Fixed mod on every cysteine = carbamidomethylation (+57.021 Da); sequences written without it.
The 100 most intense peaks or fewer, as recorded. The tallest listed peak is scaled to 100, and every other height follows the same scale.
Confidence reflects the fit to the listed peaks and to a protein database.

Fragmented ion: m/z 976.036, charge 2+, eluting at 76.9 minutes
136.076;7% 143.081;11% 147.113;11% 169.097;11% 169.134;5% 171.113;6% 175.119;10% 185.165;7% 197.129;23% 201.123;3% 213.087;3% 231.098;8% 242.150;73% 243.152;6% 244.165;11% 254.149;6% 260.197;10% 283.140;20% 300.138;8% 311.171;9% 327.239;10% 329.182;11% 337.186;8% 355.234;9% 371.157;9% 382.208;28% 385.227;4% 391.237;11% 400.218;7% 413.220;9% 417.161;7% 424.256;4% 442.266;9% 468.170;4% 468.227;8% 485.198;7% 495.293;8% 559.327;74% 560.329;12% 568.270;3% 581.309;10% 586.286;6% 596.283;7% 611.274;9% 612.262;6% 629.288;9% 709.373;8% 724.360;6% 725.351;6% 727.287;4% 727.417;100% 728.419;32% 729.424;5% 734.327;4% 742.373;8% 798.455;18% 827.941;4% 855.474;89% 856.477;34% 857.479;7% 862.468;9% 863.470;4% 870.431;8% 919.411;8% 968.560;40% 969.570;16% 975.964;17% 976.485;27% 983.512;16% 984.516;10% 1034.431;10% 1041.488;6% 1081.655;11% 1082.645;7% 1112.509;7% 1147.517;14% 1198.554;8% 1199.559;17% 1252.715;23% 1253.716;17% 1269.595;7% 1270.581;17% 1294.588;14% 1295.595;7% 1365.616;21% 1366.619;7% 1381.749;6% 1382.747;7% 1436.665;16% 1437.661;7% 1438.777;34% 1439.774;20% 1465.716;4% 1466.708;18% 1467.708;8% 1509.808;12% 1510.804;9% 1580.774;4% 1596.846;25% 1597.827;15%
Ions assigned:
mz,ion
143.081,b(2)
147.113,y(1)
169.097,AP internal
171.113,AV internal
201.123,IS internal
242.150,b(3)
243.152,b(3) M+1
260.197,y(2)
300.138,PAM internal
327.239,a(4)
329.182,ISAG internal
337.186,APAP internal
355.234,b(4)
391.237,y(3)
413.220,PAML internal
424.256,b(5)-H2O
442.266,b(5)
468.227,PAPAM internal
495.293,b(6)-H2O
559.327,y(5)
560.329,y(5) M+1
581.309,PAPAML internal
727.417,y(7)
728.419,y(7) M+1
729.424,y(7) M+2
798.455,y(8)
855.474,y(9)
856.477,y(9) M+1
857.479,y(9) M+2
870.431,b(10)
968.560,y(10)
969.570,y(10) M+1
983.512,b(11)
984.516,b(11) M+1
1252.715,y(13)
1253.716,y(13) M+1
1381.749,y(14)
1382.747,y(14) M+1
1438.777,y(15)
1439.774,y(15) M+1
1509.808,y(16)
1510.804,y(16) M+1
1596.846,y(17)
Shortlist: {"AAVISAGEGNLIGAPAPAMLK": "almost certain"}
Calculated monoisotopic mass: 1950.0608 Da
Intensity explained: 61%
Probably co-isolated: TEADVAAFIDNACQAAER, charge 2, m/z 976.44; its peaks: y(1) 175.119, b(2) 231.098, b(4) 417.161, y(6) 734.327, y(9) 1034.431, y(10) 1147.517, y(11) 1294.588, y(12) 1365.616, y(13) 1436.665

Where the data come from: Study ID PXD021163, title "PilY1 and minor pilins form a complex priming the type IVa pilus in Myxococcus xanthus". The sample was obtained from Myxococcus xanthus DK 1622. Sample conditions: strain: DK1622 derivative. The enzyme used for digestion was trypsin. Acquired on Q Exactive.